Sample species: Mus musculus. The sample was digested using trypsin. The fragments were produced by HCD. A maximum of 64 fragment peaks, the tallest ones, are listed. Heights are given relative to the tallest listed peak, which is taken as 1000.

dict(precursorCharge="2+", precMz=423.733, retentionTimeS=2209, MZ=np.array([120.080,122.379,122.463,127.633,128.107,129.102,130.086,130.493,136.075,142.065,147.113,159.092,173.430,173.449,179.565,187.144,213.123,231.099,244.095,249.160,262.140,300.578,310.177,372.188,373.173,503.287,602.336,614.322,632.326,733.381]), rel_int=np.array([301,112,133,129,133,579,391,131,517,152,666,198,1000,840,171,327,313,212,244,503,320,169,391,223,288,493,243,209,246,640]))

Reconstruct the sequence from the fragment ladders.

With a charge of 2+, the precursor at m/z 423.733 amounts to 845.451 Da as a neutral molecule.

y ions, from the C-terminus, starting at water plus a proton (19.018):
y1 147.113: +128.095 = K
y2 262.140: +115.027 = D
y4 503.287: +241.147 = possibly L/I + Q
y5 632.326: +129.039 = E
y6 733.381: +101.055 = T
From the last y ion up to MH+: 113.08 = L/I

Reading, N- to C-terminus: LTE[241.147 Da]DK (unresolved stretches are given as masses). I and L are not distinguished.

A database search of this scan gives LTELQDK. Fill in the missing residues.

The gap of 241.147 is LQ, calculated 241.143.
Calculated mass 845.449 Da; observed 845.451 Da.

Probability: 0.98
Ion assignments:
147.11  y1
262.14  y2
503.29  y4
632.33  y5
733.38  y6
129.10  y1-H2O
130.09  y1-NH3
372.19  y3-H2O
373.17  y3-NH3
614.32  y5-H2O
187.14  a2